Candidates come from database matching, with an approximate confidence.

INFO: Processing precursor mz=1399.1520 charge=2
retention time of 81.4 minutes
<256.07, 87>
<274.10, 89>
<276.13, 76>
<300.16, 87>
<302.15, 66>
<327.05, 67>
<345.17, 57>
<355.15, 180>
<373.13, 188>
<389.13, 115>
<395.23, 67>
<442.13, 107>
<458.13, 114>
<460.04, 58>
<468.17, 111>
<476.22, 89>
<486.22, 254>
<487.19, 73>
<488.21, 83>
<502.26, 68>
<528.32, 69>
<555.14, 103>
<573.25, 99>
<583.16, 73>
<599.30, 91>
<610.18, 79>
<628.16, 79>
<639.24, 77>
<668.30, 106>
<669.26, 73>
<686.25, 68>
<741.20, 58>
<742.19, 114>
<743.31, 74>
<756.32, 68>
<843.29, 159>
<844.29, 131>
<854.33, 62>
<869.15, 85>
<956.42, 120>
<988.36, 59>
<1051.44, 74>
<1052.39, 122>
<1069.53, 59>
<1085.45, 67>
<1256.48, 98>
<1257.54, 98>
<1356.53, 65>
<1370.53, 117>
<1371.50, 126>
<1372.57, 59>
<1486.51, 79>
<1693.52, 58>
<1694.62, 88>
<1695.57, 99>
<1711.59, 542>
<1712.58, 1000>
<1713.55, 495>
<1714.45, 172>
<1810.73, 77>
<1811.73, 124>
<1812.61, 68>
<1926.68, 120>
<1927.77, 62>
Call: ADSVILSWDVPEDNGGGEITCYSIEK
How sure: 0.99
PTMs: none; Elemental formula: C121H185N29O45S; Calculated mass: 2796.2800 Da; Share of listed intensity explained: 63%; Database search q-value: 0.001; From protein: Titin (TTN, Q8WZ42); Protein's organism: Homo sapiens; Measured neutral mass: 2796.289 Da; Residues whose order the peaks leave open: A1-S3, W8-D9, P11-D13, E25-K26
Fragment ions: y2 276.13, y3 389.13, y4 476.22, y5 639.24, y6 742.19, y7 843.29, y8 956.42, y9 1085.45, y12 1256.48, y13 1370.53, y16 1711.59, y17 1810.73, b3 274.10, b4 373.13, b5 486.22, b6 599.30, b7 686.25, b17 1712.58, y16-H2O 1693.52, b3-H2O 256.07, b4-H2O 355.15, b5-H2O 468.17, b7-H2O 668.30, b8-H2O 854.33, a4 345.17, a5 or y4-H2O 458.13, y16-NH3 or b17-H2O 1694.62, b5 isotope 487.19, y13 isotope 1371.50, b17 isotope 1713.55

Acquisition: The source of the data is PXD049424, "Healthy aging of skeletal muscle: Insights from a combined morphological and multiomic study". The specimen is from Homo sapiens. Label-free proteomic profiling of healthy human skeletal muscle biopsies from two groups, to describe molecular differences in muscle under physiological conditions. The proteomes of the two groups were compared as part of a combined morphological, transcriptomic and proteomic study. The sample: material: skeletal muscle biopsy; clinical group: healthy (no neuromuscular disorder); extract: whole tissue protein lysate, tryptic digest. The protein sample was treated with trypsin for digestion. Spectra from Orbitrap Fusion Lumos, fragmentation method HCD. Low-resolution MS/MS; allow 0.5 m/z on fragment masses.